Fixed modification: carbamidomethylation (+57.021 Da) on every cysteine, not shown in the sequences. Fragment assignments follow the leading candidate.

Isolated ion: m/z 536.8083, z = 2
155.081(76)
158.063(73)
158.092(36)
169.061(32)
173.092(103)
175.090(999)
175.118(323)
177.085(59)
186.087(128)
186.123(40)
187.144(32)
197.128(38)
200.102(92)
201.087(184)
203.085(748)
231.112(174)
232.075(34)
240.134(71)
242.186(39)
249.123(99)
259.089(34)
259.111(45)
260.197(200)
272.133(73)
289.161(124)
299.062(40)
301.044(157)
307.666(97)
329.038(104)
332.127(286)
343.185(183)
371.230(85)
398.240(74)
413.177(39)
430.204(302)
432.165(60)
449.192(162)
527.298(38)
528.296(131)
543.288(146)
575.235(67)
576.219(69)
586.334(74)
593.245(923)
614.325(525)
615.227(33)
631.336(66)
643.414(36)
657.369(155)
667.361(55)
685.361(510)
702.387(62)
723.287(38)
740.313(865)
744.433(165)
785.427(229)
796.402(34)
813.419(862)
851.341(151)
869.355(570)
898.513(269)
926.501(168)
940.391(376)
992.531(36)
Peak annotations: 260.197 [y2 +IK], 643.414 [y6], 430.204 [b4], 543.288 [b5 +L], 614.325 [b6 +A], 307.666 [b6^2], 685.361 [b7 +A], 343.185 [b7^2], 813.419 [b8 +Q], 926.501 [b9 +I], 242.186 [y2-H2O], 371.230 [y3-NH3], 413.177 [b4-NH3], 586.334 [a6], 657.369 [a7], 785.427 [a8], 898.513 [a9], 528.296 [p-NH3^2]
Call: RGTDLAAQIK
How sure: 0.99
Next best: none found
PTMs: none
Formula: C45H81N15O15
Theoretical neutral mass: 1071.6037 Da
Explained intensity: 33%
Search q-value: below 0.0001
Probably mixed in: MAEFGSCNR [z=2] - 175.118 [y1], 203.085 [b2], 289.161 [y2], 332.127 [b3], 449.192 [y3], 593.245 [y5], 740.313 [y6], 869.355 [y7], 940.391 [y8]

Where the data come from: The study covers Alteromonas macleodii and Ruegeria pomeroyi DSS-3. Recorded for this sample: strain: DSS-3; material: cells; medium: acetate. Digestion enzyme: trypsin. What were the spectra measured on? Orbitrap Fusion.